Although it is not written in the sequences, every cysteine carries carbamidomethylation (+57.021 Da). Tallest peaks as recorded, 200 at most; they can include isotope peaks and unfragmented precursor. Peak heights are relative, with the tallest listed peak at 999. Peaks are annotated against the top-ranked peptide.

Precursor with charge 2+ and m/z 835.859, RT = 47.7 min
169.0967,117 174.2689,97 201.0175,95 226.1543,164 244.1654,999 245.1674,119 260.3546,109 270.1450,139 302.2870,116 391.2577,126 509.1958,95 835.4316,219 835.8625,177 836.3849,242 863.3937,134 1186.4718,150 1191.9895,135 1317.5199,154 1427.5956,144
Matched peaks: 169.0967 is b2, 226.1543 is y2-H2O, 244.1654 is y2, 245.1674 is y2 isotope, 270.1450 is b3, 835.8625 is prec^2+, 863.3937 is y8
Best candidate: APTNTCYSM(ox)VNGDPK, probability 0.90
PTMs: oxidation on M9; Molecular formula: C68H107N19O26S2; Calculated monoisotopic mass: 1669.7076 Da; From protein: Flavocytochrome C sulfide dehydrogenase (dhsU, O66598); Residues: 372-386; Organism: Aquifex aeolicus

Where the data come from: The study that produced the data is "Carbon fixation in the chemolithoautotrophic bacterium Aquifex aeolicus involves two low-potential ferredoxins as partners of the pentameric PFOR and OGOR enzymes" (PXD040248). Organism of origin: Aquifex aeolicus. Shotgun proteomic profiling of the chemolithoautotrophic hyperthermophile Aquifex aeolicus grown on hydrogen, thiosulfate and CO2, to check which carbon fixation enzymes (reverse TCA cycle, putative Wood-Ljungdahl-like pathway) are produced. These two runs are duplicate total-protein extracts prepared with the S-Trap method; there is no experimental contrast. Conditions of this sample: strain: VF5; material: cells; medium: SME mineral medium with thiosulfate under H2/CO2; time: late exponential phase; extract: total protein extract (5% SDS), S-Trap digestion. The protease used was trypsin. Measured on Q Exactive (HCD).